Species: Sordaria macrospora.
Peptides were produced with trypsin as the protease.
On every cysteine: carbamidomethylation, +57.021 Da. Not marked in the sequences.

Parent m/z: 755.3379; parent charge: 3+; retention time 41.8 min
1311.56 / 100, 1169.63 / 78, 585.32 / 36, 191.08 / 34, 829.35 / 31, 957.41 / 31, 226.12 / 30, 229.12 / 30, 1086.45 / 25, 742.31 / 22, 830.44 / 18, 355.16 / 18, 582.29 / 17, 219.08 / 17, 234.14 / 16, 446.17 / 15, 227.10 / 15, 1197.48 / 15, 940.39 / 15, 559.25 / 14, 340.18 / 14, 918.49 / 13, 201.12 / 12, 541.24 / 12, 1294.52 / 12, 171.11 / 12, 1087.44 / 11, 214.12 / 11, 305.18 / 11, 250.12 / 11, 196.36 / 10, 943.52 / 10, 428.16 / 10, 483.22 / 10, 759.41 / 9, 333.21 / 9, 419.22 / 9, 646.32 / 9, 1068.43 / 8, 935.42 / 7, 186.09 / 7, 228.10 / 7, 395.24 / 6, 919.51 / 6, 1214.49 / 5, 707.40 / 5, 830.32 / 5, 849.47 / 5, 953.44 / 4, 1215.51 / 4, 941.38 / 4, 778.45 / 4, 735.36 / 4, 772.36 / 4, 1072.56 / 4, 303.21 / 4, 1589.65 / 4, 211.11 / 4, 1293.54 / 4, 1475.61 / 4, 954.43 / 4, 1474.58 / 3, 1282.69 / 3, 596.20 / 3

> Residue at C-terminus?
Lysine, K.

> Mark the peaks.
234.14 y2+, 305.18 y3+, 419.22 y4+, 582.29 y5+, 742.31 y6+, 829.35 y7+, 957.41 y8+, 1086.45 y9+, 1311.56 y11+, 219.08 b2+, 953.44 b9+, 940.39 y8-NH3+, 1068.43 y9-H2O+, 1197.48 y10-NH3+, 1293.54 y11-H2O+, 1294.52 y11-NH3+, 446.17 b5-H2O+, 559.25 b6-H2O+, 772.36 b8-H2O+, 935.42 b9-H2O+, 191.08 a2+, 186.09 internal NA, 214.12 internal VN, 226.12 internal PQ, 355.16 internal PQE, 483.22 internal PQEQ

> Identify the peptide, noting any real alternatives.
SMSGTIVNYPQEQSCYNASK (near certain)